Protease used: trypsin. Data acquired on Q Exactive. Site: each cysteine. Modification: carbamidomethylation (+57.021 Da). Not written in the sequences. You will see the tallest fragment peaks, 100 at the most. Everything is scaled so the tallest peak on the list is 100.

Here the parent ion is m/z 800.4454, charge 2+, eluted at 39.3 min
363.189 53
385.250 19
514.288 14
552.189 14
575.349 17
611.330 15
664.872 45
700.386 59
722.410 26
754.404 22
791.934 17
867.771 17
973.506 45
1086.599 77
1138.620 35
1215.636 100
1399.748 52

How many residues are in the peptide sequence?
14 residues.

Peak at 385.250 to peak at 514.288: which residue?
A gap of 129.038 fits glutamate (E), residue mass 129.043.

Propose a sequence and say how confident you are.
* SLALELNHFLVSEK, probability 99%

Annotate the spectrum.
363.19 (y3), 575.35 (y5), 722.41 (y6), 973.51 (y8), 1086.60 (y9), 1215.64 (y10), 664.87 (y11++), 1399.75 (y12), 700.39 (y12++), 385.25 (b4), 514.29 (b5), 1138.62 (b10), 791.93 (precursor-NH3++)

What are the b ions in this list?
b4, b5 and b10.

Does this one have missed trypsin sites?
The peptide contains none.